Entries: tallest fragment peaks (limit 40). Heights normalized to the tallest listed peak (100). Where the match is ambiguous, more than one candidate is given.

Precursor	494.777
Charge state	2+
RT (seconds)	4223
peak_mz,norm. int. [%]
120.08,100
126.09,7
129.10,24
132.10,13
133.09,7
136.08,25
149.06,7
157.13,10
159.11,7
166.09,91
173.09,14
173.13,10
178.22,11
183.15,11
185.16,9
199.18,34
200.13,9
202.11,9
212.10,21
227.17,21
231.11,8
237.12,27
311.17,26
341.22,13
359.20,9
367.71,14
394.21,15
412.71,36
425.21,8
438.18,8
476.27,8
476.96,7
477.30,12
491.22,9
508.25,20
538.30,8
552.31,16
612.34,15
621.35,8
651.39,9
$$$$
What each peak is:
m/z 166.09: y1
m/z 237.12: y2
m/z 227.17: b2
m/z 341.22: b3
m/z 552.31: b5
m/z 651.39: b6
m/z 199.18: a2
m/z 173.09: internal TA
m/z 212.10: internal NP
m/z 311.17: internal PNV
m/z 425.21: internal NPNV
m/z 120.08: imm(F)
Proposed peptides:
1. IINPNVTAF, secure
Modified residues: none | Elemental formula: C46H73N11O13 | Explained intensity: 53% | Cleavages seen: 6 of 8 | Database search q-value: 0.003 | Protein match: Adenylosuccinate synthetase isozyme 2 (ADSS2, P30520) | Protein positions: 86-94 | Precursor neutral mass: 987.539 Da | Residues the ladder does not order: P4-N5

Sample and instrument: The sample analysed here came from Homo sapiens. The sample: extract: HLA-I bound peptides (immunoprecipitation). A protease was not used on the sample before the peptides were measured. Data were collected with HCD fragmentation on Orbitrap Fusion Lumos.